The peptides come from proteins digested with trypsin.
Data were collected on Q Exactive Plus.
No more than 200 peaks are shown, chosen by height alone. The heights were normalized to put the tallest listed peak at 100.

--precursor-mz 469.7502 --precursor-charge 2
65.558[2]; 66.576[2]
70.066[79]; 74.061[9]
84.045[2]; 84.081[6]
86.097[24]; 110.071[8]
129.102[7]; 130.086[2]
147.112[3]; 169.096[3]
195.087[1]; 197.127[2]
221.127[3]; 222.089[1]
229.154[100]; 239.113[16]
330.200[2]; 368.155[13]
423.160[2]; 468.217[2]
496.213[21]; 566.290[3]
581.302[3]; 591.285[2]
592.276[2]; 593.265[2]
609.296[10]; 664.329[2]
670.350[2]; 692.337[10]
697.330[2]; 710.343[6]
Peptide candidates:
- THEQLTPL (0.98)
Mods: none
Molecular formula: C41H67N11O14
Error: -1.1 ppm
Explained intensity: 87%
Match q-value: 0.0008
Specificity: one end was not made by the enzyme
Residues whose order the peaks leave open: T1-H2, P7-L8
Peak identities:
* 70.066 = immonium P
* 74.061 = a1
* 84.045 = immonium E-H2O
* 86.097 = immonium L/I
* 110.071 = immonium H
* 229.154 = y2
* 239.113 = b2
* 330.200 = y3
* 368.155 = b3
* 468.217 = a4
* 496.213 = b4
* 581.302 = a5
* 591.285 = b5-H2O
* 592.276 = b5-NH3
* 609.296 = b5
* 692.337 = b6-H2O
* 710.343 = b6